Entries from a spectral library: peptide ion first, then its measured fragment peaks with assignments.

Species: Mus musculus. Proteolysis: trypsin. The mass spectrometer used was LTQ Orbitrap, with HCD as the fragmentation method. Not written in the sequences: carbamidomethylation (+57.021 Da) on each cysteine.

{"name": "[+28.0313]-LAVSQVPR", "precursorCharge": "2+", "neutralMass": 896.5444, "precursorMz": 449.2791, "masses": [114.128,114.142,143.118,158.093,171.113,175.119,201.087,213.160,216.098,255.145,272.172,275.172,315.167,354.213,368.193,371.239,386.203,457.277,485.271,499.300,513.317,586.331,685.400,738.426,739.413,756.437,784.432], "heights": [80,1,1,1,3,3,2,2,4,11,7,1,3,2,4,1,6,2,3,1,2,4,8,3,2,100,3], "label": ["a1","","AV-CO internal","y1-NH3","AV internal","y1","","b2","SQ internal","y2-NH3","y2","","VSQ internal","y3-NH3","","y3","AVSQ internal","","","y4","","y5","y6","y7-H2O","y7-NH3","y7",""]}
Confidence: 90%

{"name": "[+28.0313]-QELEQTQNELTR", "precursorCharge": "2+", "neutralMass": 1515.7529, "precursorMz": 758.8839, "masses": [112.075,129.102,130.086,132.098,136.076,139.944,148.097,158.092,175.119,178.192,185.092,193.097,197.092,207.430,230.114,241.118,244.092,252.130,255.143,256.129,258.145,269.114,286.138,321.155,338.183,339.181,389.248,399.221,401.211,511.247,528.276,576.324,632.326,677.276,693.687,740.872,801.117,861.438,890.533,900.352,911.079,973.559,979.561,989.502,1100.520,1116.980,1118.551,1178.452,1231.630,1241.631,1342.664,1343.649,1360.667,1361.691,1522.126], "heights": [4,100,28,11,29,6,32,10,50,8,7,8,8,3,6,12,7,4,6,9,11,9,10,7,49,21,11,6,6,9,9,6,6,6,7,9,7,19,7,14,7,7,7,20,7,7,12,15,21,6,13,8,61,7,7], "label": ["","a1","","","","","","y1-NH3","y1","","","","","","QT internal","","NE internal","","","","a2","b2-NH3","b2","","","","y3","b3","","b4-NH3","b4","","y5","","","","","y7","","","","","","y8","y9-H2O","","y9","","y10","","b11","y11-NH3","y11","",""]}
Confidence: 90%

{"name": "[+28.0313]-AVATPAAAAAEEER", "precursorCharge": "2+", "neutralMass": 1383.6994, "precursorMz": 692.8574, "masses": [112.717,130.085,136.075,141.101,148.097,158.092,169.096,171.149,173.093,175.119,199.144,214.118,227.101,240.134,270.146,270.181,270.215,283.176,283.457,287.133,304.162,311.170,327.200,343.235,345.223,353.218,354.213,371.228,382.209,433.204,453.244,483.255,493.320,498.798,554.292,562.248,582.288,616.245,633.282,670.398,670.895,683.853,684.387,704.320,711.332,775.358,840.374,846.394,847.472,917.434,997.469,1014.486,1019.510,1071.506,1097.489,1115.531,1142.553,1168.573,1186.569,1241.602,1243.590,1250.699,1267.624,1285.637], "heights": [3,4,5,3,10,4,5,35,2,26,28,2,2,9,2,44,2,2,2,3,17,7,4,5,3,4,3,12,8,9,5,3,3,2,2,2,4,3,4,6,7,2,2,8,3,9,3,12,7,11,4,100,2,6,2,13,5,3,36,8,2,4,8,61], "label": ["","","","PA-CO internal","","y1-NH3","PA internal","a2","AT internal","y1","b2","AAA internal","","PAA internal","ATP internal","b3","","","","y2-NH3","y2","PAAA internal","","a4","","b4-H2O","","b4","PAAAA internal","y3","PAAAAA internal","","","","","y4","","","y5","","","precursor-H2O^2+","","y6","","y7","","y8","","y9","","y10","","","","y11","","","y12","","","","y13-H2O","y13"]}
Confidence: 90%

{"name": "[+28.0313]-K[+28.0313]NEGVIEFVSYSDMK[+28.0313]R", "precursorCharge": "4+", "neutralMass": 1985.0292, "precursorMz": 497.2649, "masses": [114.127,120.081,136.076,140.107,157.170,159.183,175.119,215.140,219.150,223.108,231.114,231.647,232.145,243.135,247.144,249.124,251.104,259.107,271.148,277.119,306.186,332.675,358.710,385.272,402.253,414.206,440.214,445.262,453.165,457.724,462.287,485.272,487.286,507.259,511.287,513.304,539.282,556.345,558.358,577.311,580.793,584.341,586.353,593.356,623.065,636.307,645.311,646.326,664.346,675.364,697.427,699.435,701.856,740.333,758.347,780.390,826.466,827.411,828.481,896.438,897.420,914.441,1013.512,1161.583], "heights": [7,77,23,6,25,20,39,11,35,28,16,25,7,19,10,30,9,6,6,17,8,7,8,5,7,17,8,8,5,81,38,38,36,39,10,5,7,41,41,12,40,78,76,6,6,18,22,9,38,6,20,22,5,7,7,6,16,26,21,8,15,100,24,6], "label": ["","imm. F","imm. Y","","a1","","y1","IE-CO internal","FV-CO internal","SY-CO internal","","y3^2+","","IE internal","FV internal","EF-CO internal","SY internal","EF-H2O internal","","EF internal","","y5^2+","","","","y6^2+","","y3-NH3","SYSD internal","y7^2+","y3","b4","","y8^2+","","","","a5","","y4","y9^2+","b5","","","","y10-H2O^2+","y10^2+","","y5","","b6","","y11^2+","","","","b7","y6","","y7-H2O","y7-NH3","y7","y8",""]}
Confidence: 90%